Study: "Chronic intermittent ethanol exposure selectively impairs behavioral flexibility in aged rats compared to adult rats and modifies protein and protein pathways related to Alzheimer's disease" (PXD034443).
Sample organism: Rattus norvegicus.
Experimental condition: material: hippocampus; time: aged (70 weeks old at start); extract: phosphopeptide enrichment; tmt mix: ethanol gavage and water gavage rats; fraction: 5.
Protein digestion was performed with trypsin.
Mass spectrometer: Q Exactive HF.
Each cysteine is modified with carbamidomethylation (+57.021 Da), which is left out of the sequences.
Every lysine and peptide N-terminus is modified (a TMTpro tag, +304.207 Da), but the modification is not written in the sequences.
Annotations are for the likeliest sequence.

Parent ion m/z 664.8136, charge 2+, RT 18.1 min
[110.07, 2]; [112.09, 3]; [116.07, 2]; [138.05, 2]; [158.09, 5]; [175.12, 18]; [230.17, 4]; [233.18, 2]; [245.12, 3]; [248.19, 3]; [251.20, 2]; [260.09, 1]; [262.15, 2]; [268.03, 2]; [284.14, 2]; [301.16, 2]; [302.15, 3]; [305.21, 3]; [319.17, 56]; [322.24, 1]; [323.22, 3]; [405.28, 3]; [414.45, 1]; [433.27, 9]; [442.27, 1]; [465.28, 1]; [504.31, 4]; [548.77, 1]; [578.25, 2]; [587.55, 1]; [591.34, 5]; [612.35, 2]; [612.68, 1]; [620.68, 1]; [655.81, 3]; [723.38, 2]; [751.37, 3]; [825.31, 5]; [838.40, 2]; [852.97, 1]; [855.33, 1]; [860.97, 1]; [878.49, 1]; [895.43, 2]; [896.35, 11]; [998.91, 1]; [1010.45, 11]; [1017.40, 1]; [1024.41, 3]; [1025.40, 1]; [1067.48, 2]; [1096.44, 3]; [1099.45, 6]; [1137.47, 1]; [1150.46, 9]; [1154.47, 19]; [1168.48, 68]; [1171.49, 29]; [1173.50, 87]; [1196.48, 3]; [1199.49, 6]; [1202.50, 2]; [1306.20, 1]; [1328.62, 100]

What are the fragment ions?
175.12 y1, 262.15 y2, 319.17 y3, 578.25 y6, 825.31 y8, 896.35 y9, 433.27 b1, 504.31 b2, 591.34 b3, 751.37 b4, 838.40 b5, 895.43 b6, 1010.45 b7, 1067.48 b8, 158.09 y1-NH3, 245.12 y2-NH3, 301.16 y3-H2O, 302.15 y3-NH3, 405.28 a1, 723.38 a4, 655.81 parent-H2O 2+, 1328.62 parent, 260.09 int(SGD), 112.09 imm. R-NH3, 305.21 tag ion

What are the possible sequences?
  QASCSGDGSR | very high, 99%

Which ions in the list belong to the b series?
b1, b2, b3, b4, b5, b6, b7 and b8.

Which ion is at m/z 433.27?
The peak at m/z 433.27 belongs to b1, i.e. the first residue (Q), charge 1+.

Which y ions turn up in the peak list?
y1, y2, y3, y6, y8 and y9.

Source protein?
Phosphoacetylglucosamine mutase (Pgm3, A6I1U8), residues 197 to 206.